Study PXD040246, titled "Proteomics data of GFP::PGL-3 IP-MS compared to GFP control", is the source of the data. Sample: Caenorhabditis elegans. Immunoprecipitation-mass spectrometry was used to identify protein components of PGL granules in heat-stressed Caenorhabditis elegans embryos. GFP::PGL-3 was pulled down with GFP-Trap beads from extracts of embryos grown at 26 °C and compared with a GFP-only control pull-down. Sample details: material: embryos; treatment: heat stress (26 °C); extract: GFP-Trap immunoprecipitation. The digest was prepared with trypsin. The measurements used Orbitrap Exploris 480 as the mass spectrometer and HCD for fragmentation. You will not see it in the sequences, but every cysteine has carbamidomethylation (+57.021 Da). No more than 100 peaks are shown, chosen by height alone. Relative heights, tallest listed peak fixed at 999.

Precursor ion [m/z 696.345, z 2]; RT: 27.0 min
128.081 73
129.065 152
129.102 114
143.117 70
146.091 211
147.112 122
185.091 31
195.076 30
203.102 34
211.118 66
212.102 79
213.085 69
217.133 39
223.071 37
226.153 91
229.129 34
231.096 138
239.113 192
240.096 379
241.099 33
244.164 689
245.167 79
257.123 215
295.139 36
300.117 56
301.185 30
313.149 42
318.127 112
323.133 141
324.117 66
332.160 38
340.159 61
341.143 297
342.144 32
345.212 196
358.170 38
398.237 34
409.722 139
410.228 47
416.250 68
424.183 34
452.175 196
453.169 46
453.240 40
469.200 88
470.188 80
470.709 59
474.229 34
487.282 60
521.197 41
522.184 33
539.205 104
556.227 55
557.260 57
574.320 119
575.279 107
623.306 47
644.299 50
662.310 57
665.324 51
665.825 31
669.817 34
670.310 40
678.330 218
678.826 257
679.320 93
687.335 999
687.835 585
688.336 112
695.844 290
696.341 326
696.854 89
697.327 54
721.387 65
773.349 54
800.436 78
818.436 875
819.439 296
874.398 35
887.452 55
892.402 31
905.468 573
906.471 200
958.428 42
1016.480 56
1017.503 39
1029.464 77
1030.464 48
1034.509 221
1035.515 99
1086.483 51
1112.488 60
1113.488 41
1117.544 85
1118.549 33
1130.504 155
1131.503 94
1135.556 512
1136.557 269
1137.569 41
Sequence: QQTESPFSAATPK
Posterior probability: 99%
Explained intensity: 74%
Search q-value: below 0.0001
Residues whose order the peaks leave open: none
Assignments: 129.102 y1-H2O, 147.112 y1, 185.091 internal SP, 203.102 internal TE-CO, 213.085 internal TE-H2O, 226.153 y2-H2O, 229.129 a2, 231.096 internal TE, 239.113 b2-H2O, 240.096 b2-NH3, 241.099 b2-NH3+i, 244.164 y2, 245.167 y2+i, 257.123 b2, 300.117 internal TES-H2O, 318.127 internal TES, 332.160 internal SPF, 340.159 b3-H2O, 341.143 b3-NH3, 342.144 b3-NH3+i, 345.212 y3, 358.170 b3, 398.237 y4-H2O, 409.722 y8(2+), 416.250 y4, 453.240 y9(2+), 469.200 b4-H2O, 470.188 b4-NH3, 474.229 internal PFSAA, 487.282 y5, 556.227 b5-H2O, 574.320 y6, 575.279 internal PFSAAT, 623.306 y12-H2O(2+), 687.335 parent-H2O(2+), 687.835 parent-H2O(2+)+i, 688.336 parent-H2O(2+)+2i, 696.341 parent(2+), 721.387 y7, 818.436 y8, 819.439 y8+i, 887.452 y9-H2O, 905.468 y9, 906.471 y9+i, 958.428 b9-H2O, 1029.464 b10-H2O, 1030.464 b10-H2O+i, 1034.509 y10, 1035.515 y10+i, 1117.544 y11-H2O, 1118.549 y11-H2O+i, 1130.504 b11-H2O, 1131.503 b11-H2O+i, 1135.556 y11, 1136.557 y11+i, 1137.569 y11+2i